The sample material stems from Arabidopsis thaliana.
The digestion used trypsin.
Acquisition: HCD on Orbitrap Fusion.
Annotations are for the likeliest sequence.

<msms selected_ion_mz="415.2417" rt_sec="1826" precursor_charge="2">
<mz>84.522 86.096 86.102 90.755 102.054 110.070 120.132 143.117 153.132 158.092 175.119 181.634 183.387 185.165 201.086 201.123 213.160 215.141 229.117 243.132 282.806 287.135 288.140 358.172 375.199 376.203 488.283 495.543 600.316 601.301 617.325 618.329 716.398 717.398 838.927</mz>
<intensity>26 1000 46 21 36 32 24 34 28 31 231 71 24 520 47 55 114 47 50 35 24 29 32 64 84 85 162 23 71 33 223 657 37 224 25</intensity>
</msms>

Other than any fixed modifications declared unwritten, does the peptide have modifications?
None.

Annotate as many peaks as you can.
175.119 -> y1 +R | 375.199 -> y3 +AE | 488.283 -> y4 +I | 617.325 -> y5 +E | 716.398 -> y6 +V | 213.160 -> b2 +IV | 158.092 -> y1-NH3 | 287.135 -> y2-NH3 | 358.172 -> y3-NH3 | 185.165 -> a2 | 201.086 -> internal AE | 201.123 -> internal VE-CO | 215.141 -> internal EI-CO | 229.117 -> internal VE | 243.132 -> internal EI | 86.096 -> imm. L/I | 102.054 -> imm. E

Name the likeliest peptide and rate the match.
- IVEIAER, probability 0.95

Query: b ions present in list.
b2.

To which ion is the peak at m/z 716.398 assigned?
The ion at m/z 716.398 is y6, corresponding to the last 6 residues (VEIAER), charge 1+.